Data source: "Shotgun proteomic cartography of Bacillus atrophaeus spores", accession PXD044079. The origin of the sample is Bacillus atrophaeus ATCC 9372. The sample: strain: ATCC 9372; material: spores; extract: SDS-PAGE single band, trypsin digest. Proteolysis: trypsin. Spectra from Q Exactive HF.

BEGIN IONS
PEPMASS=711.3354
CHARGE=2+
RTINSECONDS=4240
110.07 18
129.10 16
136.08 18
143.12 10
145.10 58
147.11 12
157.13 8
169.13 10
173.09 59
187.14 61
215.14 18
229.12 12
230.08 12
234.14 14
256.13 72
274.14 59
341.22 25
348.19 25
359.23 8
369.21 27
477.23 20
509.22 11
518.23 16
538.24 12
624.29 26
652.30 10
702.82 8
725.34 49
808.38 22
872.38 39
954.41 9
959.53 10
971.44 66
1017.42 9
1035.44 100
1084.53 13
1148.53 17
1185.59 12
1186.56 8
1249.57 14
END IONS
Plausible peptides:
- TATIYM[+15.9949]TFENSK (confidence 0.99)
Mods: oxidation on M6
Formula: C62H96N14O22S
Matched intensity: 84%
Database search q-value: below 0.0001
Protein: Spore coat protein GerQ (BATR1942_16855, A0ABM5M289)
Location: 112-123
Precursor neutral mass: 1420.656 Da
Explained peaks:
y(1)-H2O	129.10
imm(Y)	136.08
a(2)	145.10
y(1)	147.11
b(2)	173.09
int. TI-CO	187.14
int. TI	215.14
y(2)	234.14
b(3)-H2O	256.13
b(3)	274.14
y(3)	348.19
b(4)-H2O	369.21
y(4)	477.23
y(8)-H2O^2+	509.22
y(8)^2+	518.23
y(5)	624.29
y(11)-NH3^2+	652.30
precursor-NH3^2+	702.82
y(6)	725.34
y(7)-CH4SO	808.38
y(7)	872.38
y(8)-CH4SO	971.44
y(8)	1035.44
y(9)-CH4SO	1084.53
y(9)	1148.53
y(10)	1249.57